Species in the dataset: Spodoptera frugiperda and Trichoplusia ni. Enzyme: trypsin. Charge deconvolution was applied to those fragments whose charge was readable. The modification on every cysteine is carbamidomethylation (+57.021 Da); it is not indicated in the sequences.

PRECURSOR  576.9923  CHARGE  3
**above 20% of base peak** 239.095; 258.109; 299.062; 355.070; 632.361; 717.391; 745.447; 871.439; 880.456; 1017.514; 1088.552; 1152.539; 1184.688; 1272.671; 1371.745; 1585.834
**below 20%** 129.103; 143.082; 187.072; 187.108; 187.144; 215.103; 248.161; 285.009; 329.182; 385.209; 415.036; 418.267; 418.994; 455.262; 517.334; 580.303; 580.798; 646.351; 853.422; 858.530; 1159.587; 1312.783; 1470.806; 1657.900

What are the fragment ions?
248.161 → y2 +TK
418.267 → y4 +GI
517.334 → y5 +V
632.361 → y6 +D
745.447 → y7 +I
858.530 → y8 +I
1184.688 → y12
1312.783 → y13 +K
187.072 → b2 +AN[Deamidated]
871.439 → b9
129.103 → y1-H2O
853.422 → b9-H2O
385.209 → internal IDVG

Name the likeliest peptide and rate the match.
- AN[Deamidated]MVKPGATIIDVGITK, confident